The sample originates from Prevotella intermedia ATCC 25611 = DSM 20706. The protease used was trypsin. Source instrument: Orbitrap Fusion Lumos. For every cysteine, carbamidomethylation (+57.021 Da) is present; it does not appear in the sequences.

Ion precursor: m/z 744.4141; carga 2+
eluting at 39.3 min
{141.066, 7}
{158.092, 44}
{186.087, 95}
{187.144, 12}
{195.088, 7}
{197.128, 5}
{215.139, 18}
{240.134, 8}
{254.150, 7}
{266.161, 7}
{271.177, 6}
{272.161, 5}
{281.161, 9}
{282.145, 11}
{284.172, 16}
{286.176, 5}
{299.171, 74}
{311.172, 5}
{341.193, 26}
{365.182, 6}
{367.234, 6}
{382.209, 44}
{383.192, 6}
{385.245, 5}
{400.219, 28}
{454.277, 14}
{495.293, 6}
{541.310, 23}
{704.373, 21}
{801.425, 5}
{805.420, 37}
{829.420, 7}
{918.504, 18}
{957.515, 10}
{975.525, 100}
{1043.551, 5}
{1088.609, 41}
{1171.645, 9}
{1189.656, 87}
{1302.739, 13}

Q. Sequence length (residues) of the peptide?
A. Peptide length = 14 residues.

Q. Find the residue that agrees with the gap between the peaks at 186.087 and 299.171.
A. Peak-to-peak difference 113.084; matches leucine or isoleucine (L/I), residue mass 113.084.

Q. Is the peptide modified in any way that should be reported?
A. No reportable modification.

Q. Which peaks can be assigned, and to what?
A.
158.09,a2
186.09,b2
187.14,internal-IT-CO
195.09,internal-GH
197.13,internal-IT-H2O
215.14,internal-IT
254.15,internal-TLG-H2O
266.16,y2-H2O
271.18,a3
272.16,internal-TLG
281.16,b3-H2O
282.15,b3-NH3
284.17,y2
286.18,internal-AIT
299.17,b3
341.19,y3
382.21,b4-H2O
383.19,b4-NH3
385.25,internal-ITLG
400.22,b4
454.28,y4
495.29,b5-H2O
541.31,y5
704.37,y6
805.42,y7
918.50,y8
957.52,y9-H2O
975.53,y9
1088.61,y10
1171.65,y11-H2O
1189.66,y11
1302.74,y12

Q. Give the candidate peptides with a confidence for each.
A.
1. NAITLGLTYSLGHK	almost certain

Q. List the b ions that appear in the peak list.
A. b2, b3 and b4.